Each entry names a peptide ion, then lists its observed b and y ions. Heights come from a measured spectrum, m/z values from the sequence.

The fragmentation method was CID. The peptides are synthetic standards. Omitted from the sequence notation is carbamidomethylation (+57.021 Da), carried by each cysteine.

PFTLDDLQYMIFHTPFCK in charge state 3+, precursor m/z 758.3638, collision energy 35
227.610 1 y3(2+)
245.128 7 b2
307.143 2 y2
346.176 5 b3
395.189 3 y6(2+)
454.212 2 y3
459.260 4 b4
468.723 3 y7(2+)
525.266 4 y8(2+)
551.265 15 y4
574.287 6 b5
590.786 3 y9(2+)
652.312 13 y5
672.317 9 y10(2+)
689.314 4 b6
736.347 11 y11(2+)
789.371 10 y6
792.889 10 y12(2+)
802.398 5 b7
811.390 5 b13(2+)
850.402 18 y13(2+)
861.913 5 b14(2+)
907.916 29 y14(2+)
910.440 2 b15(2+)
930.457 91 b8
936.440 11 y7
964.458 25 y15(2+)
983.974 2 b16(2+)
1014.982 100 y16(2+)
1049.524 6 y8
1063.989 7 b17(2+)
1088.516 18 y17(2+)
1093.520 5 b9
1180.564 3 y9
1224.561 3 b10
1337.645 1 b11
1343.628 2 y10

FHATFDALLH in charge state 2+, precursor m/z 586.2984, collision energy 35
269.161 8 y2
284.658 2 y5(2+)
285.135 63 b2
356.172 22 b3
360.161 1 b6(2+)
382.245 5 y3
395.680 1 b7(2+)
444.235 5 y8(2+)
452.222 2 b8(2+)
453.282 15 y4
457.219 7 b4
508.764 9 b9(2+)
512.764 30 y9(2+)
568.309 89 y5
604.288 3 b5
715.377 12 y6
719.315 10 b6
790.352 3 b7
816.425 30 y7
887.462 100 y8
903.436 11 b8
1016.520 35 b9
1024.521 12 y9

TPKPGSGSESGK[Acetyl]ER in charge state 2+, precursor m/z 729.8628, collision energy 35
327.203 5 b3
566.765 8 y11(2+)
618.321 3 y5
630.813 100 y12(2+)
679.339 4 y13(2+)
712.362 2 b8
841.405 1 b9
891.417 2 y8
978.449 2 y9
1035.470 3 y10
1132.523 42 y11
1260.618 1 y12

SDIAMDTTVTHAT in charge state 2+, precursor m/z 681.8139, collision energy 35
316.150 13 b3
328.162 10 y3
387.187 17 b4
429.209 29 y4
488.724 3 y9(2+)
518.228 27 b5
524.242 4 y10(2+)
528.278 30 y5
580.784 2 y11(2+)
586.766 33 b11(2+)
622.285 100 b12(2+)
629.325 33 y6
633.255 66 b6
638.298 3 y12(2+)
730.373 38 y7
734.303 13 b7
835.350 13 b8
845.400 89 y8
934.419 14 b9
976.440 59 y9
1035.466 6 b10
1047.478 17 y10
1172.525 8 b11
1243.562 2 b12

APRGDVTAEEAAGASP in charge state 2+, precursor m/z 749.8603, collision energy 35
402.198 1 y5
497.247 1 b5
549.265 2 b11(2+)
584.783 5 b12(2+)
596.315 2 b6
602.278 1 y7
613.294 17 b13(2+)
648.813 37 b14(2+)
665.815 1 y14(2+)
692.329 100 b15(2+)
697.363 4 b7
714.342 1 y15(2+)
731.321 6 y8
768.400 3 b8
897.442 3 b9
1026.485 4 b10
1097.522 8 b11
1168.559 8 b12
1225.581 3 b13
1296.618 16 b14
1383.650 3 b15

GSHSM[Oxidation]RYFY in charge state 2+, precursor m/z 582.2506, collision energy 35
182.081 4 y1
282.120 2 b3
329.150 6 y2
369.152 3 b4
418.179 7 b7(2+)
491.714 100 b8(2+)
492.213 14 y3
510.224 37 y7(2+)
516.187 2 b5
553.740 35 y8(2+)
648.314 2 y4
672.288 2 b6
795.349 3 y5
835.352 9 b7
882.381 15 y6
982.420 4 b8

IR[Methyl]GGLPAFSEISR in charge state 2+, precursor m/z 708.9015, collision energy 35
262.151 10 y2
284.208 15 b2
304.698 4 b6(2+)
340.216 6 b7(2+)
341.230 4 b3
375.235 44 y3
398.251 4 b4
405.211 3 y7(2+)
413.750 11 b8(2+)
453.738 8 y8(2+)
457.266 10 b9(2+)
504.278 8 y4
510.280 5 y9(2+)
511.335 29 b5
521.788 10 b10(2+)
538.790 3 y10(2+)
567.301 5 y11(2+)
578.330 24 b11(2+)
591.310 11 y5
608.388 6 b6
621.846 5 b12(2+)
652.359 11 y12(2+)
679.425 38 b7
738.378 11 y6
809.415 8 y7
826.493 20 b8
906.468 100 y8
913.525 9 b9
1019.552 4 y9
1042.568 85 b10
1076.573 20 y10
1133.595 88 y11
1155.652 24 b11
1242.684 21 b12

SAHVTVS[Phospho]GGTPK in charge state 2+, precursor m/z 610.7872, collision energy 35
244.166 24 y2
296.135 26 b3
298.164 2 b6(2+)
345.213 8 y3
363.165 3 y7(2+)
395.204 37 b4
402.235 2 y4
410.173 5 b8(2+)
438.684 2 b9(2+)
459.256 13 y5
489.208 8 b10(2+)
496.251 24 b5
531.753 100 y10(2+)
537.734 15 b11(2+)
567.271 11 y11(2+)
595.320 14 b6
626.255 5 y6
725.323 1 y7
762.318 3 b7
819.340 3 b8
826.371 24 y8
876.361 5 b9
925.439 14 y9
977.409 13 b10
1074.462 10 b11

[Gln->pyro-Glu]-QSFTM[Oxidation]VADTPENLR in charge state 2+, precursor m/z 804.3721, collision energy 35
288.203 4 y2
402.246 4 y3
447.187 3 b4
507.764 1 y9(2+)
531.289 3 y4
581.282 3 y10(2+)
594.223 17 b5
628.341 100 y5
631.806 9 y11(2+)
693.291 40 b6
705.340 9 y12(2+)
729.389 39 y6
748.856 3 y13(2+)
764.328 41 b7
844.416 38 y7
879.355 16 b8
915.453 51 y8
980.403 87 b9
1014.521 17 y9
1161.557 3 y10
1320.541 2 b12
1433.625 8 b13

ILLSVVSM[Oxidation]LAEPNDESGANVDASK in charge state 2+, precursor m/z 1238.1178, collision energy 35
420.209 2 y4
633.320 4 y6
704.357 1 y7
761.379 3 y8
848.411 5 y9
859.496 2 b8
972.580 5 b9
977.453 2 y10
1043.617 9 b10
1092.480 3 y11
1125.034 3 y22(2+)
1172.660 35 b11
1206.523 3 y12
1303.576 100 y13
1432.619 22 y14
1503.656 11 y15
1616.740 4 y16
1627.825 2 b15
1714.857 2 b16
1763.775 1 y17
1842.915 2 b18
1850.807 4 y18
1949.876 2 y19

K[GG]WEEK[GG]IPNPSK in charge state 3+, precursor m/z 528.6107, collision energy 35
234.145 2 y2
271.650 8 y5(2+)
328.192 2 y6(2+)
331.198 9 y3
344.158 1 b4(2+)
429.224 14 b2
445.241 4 y4
449.261 6 y7(2+)
465.227 19 b5(2+)
513.783 9 y8(2+)
521.769 35 b6(2+)
542.293 100 y5
558.267 8 b3
570.296 2 b7(2+)
578.304 2 y9(2+)
627.317 7 b8(2+)
655.377 9 y6
671.344 3 y10(2+)
675.844 2 b9(2+)
687.310 8 b4
719.360 5 b10(2+)
929.448 4 b5
1042.532 3 b6

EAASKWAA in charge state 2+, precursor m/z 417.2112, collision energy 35
161.092 3 y2
201.087 54 b2
244.129 4 b5(2+)
272.124 10 b3
317.171 15 y6(2+)
337.169 9 b6(2+)
347.171 3 y3
352.690 5 y7(2+)
359.156 17 b4
372.687 100 b7(2+)
475.266 3 y4
562.298 27 y5
633.336 87 y6
673.330 1 b6
744.367 70 b7

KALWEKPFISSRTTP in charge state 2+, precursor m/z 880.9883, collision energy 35
313.223 1 b3
381.211 1 y7(2+)
427.250 1 b7(2+)
474.267 1 y4
499.303 9 b4
557.326 1 b9(2+)
561.299 4 y5
567.319 3 y10(2+)
600.842 2 b10(2+)
628.345 20 b5
644.358 2 b11(2+)
648.331 14 y6
722.409 3 b12(2+)
724.880 5 y12(2+)
756.440 35 b6
761.415 5 y7
772.933 9 b13(2+)
781.422 13 y13(2+)
816.941 34 y14(2+)
823.457 35 b14(2+)
853.493 6 b7
908.484 7 y8
1000.561 3 b8
1005.536 100 y9
1113.646 9 b9
1133.631 30 y10
1200.678 2 b10
1262.674 13 y11
1448.753 9 y12

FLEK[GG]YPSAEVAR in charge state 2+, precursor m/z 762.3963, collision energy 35
246.156 1 y2
261.160 3 b2
345.224 3 y3
390.202 4 b3
474.267 4 y4
545.304 3 y5
567.799 5 y9(2+)
632.336 42 y6
688.862 4 y11(2+)
729.389 100 y7
795.404 46 b5
892.452 56 y8
979.488 1 b7
1050.526 2 b8
1134.590 12 y9
1179.568 2 b9
1263.633 4 y10
1278.636 2 b10
1349.674 2 b11